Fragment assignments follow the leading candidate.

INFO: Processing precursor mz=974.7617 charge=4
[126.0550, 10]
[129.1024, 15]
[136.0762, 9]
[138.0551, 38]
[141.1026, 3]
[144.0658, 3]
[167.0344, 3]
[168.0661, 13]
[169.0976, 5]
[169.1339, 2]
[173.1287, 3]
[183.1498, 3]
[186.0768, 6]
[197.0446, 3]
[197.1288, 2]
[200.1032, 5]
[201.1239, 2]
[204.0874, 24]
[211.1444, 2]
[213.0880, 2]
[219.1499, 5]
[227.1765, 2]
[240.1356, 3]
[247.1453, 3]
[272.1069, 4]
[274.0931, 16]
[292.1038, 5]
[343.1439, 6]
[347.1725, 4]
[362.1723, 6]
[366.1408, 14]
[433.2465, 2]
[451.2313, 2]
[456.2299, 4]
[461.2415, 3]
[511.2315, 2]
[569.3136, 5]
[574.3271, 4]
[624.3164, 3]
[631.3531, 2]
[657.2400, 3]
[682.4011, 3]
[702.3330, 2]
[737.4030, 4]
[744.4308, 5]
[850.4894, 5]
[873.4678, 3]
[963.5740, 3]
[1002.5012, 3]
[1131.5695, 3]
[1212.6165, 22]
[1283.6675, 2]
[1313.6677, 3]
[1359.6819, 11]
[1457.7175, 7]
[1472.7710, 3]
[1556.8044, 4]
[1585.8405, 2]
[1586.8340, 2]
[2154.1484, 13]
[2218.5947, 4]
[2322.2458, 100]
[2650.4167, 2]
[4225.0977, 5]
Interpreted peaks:
702.3330,y5
1212.6165,y10
1359.6819,y11
1472.7710,y12
1585.8405,y13
2154.1484,y19
2322.2458,y21
247.1453,b2
362.1723,b3
461.2415,b4
574.3271,b5
631.3531,b6
744.4308,b7
873.4678,b8
1131.5695,b10
1313.6677,b12-18
1457.7175,b14-18
1556.8044,b15-18
219.1499,a2
433.2465,a4
141.1026,int(PA-28)
169.0976,int(PA)
169.1339,int(VP-28)
173.1287,int(SL-28)
183.1498,int(PL-28)
197.1288,int(VP)
200.1032,int(AQ)
201.1239,int(SL)
211.1444,int(PL)
227.1765,int(LL)
240.1356,int(APA)
272.1069,int(PAC)
343.1439,int(APAC)
456.2299,int(PACAL)
511.2315,int(PAPACA)
569.3136,int(PACALL)
1586.8340,y13 13C
Best match: FVDVLGLEEESLGSVPAPACALLLLFPLTAQHENFR, 0.90
Mods: none | Error: -1.4 ppm | From protein: Ubiquitin carboxyl-terminal hydrolase (UCHL1, A0A0D9RWY0) | Location: 28-63 | Neutral mass: 3895.018 Da

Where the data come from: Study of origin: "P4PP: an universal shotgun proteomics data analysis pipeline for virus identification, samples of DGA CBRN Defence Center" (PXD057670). Recorded for this sample: strain: Vero; material: cell culture supernatant; extract: SP3 bead-based trypsin digest. Cleaved with trypsin. Instrument: Q Exactive.